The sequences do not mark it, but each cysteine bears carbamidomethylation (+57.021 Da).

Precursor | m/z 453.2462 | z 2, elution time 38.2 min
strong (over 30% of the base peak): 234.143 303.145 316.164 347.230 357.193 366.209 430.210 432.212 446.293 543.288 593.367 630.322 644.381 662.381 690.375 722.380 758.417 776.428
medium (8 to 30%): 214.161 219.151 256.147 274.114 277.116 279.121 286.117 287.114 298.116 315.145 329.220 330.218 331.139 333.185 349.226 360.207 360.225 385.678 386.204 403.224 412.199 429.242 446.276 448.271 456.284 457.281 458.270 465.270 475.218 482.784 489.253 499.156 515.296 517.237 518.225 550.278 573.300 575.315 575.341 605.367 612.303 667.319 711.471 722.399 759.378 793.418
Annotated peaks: {"y2": 234.143, "y3": 347.230, "y4": 446.293, "y5": 593.367, "y6": 662.381, "b7": 759.378, "y3-H2O": 329.220, "y5-H2O": 575.341, "y6-H2O": 644.381, "int. S(-18.01)FV": 316.164, "int. FVL": 360.225}
Hits:
* GWS(-18.01)FVLSK (confidence 0.90)
Modifications: dehydration on S3
Molecular formula: C45H64N10O10
Monoisotopic mass: 904.4807 Da
Intensity explained: 26%
Observed mass: 904.478 Da
Order taken from the database: G1-W2

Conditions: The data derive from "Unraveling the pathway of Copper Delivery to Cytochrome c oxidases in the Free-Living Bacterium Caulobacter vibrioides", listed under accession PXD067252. The material is from Caulobacter vibrioides NA1000. The sample: strain: NA1000; material: whole cells. The digesting enzyme was trypsin. Instrument used: timsTOF Pro.